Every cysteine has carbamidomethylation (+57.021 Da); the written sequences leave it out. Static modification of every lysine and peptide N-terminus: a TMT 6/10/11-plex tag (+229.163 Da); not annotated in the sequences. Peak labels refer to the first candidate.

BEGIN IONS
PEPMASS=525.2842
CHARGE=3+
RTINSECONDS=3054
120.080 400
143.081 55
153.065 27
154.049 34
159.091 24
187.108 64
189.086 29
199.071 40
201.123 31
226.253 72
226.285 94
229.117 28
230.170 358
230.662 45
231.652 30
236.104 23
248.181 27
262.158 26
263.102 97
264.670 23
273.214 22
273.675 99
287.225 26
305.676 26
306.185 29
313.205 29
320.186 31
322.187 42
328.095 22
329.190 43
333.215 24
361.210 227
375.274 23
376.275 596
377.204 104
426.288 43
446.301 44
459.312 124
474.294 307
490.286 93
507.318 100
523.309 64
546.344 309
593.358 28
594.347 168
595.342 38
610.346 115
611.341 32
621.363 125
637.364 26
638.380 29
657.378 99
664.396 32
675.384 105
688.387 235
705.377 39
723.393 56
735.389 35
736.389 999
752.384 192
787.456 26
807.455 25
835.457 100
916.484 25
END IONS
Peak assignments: [(376.28, "y1"), (523.31, "y2"), (262.16, "y2^2"), (610.35, "y3"), (305.68, "y3^2"), (361.21, "b1"), (474.29, "b2"), (621.36, "b3"), (736.39, "b4"), (835.46, "b5"), (459.31, "y2-CH4SO"), (546.34, "y3-CH4SO"), (273.68, "y3-CH4SO^2"), (675.38, "y4-CH4SO"), (333.22, "a1"), (446.30, "a2"), (201.12, "internal-VE-CO"), (229.12, "internal-VE"), (263.10, "internal-FD"), (120.08, "imm F"), (230.17, "tag ion")]
Shortlist:
  MIFDVESM(ox)K, probability 99%
PTMs: oxidation on M8; Precursor error: +0.7 ppm; Matched intensity: 65%; Bond coverage: 8 of 8; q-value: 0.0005; Protein's organism: Homo sapiens

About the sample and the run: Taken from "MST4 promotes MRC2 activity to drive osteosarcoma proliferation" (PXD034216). Biological source: Homo sapiens. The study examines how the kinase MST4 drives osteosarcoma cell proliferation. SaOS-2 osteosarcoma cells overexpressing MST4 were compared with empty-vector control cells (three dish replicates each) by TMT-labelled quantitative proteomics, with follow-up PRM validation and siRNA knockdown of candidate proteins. The sample: strain: SaOS-2; material: osteosarcoma cells; tmt mix: MST4 overexpression and empty vector control, three replicates each. Enzyme used for proteolysis: trypsin. Run on Orbitrap Fusion, fragmented with HCD.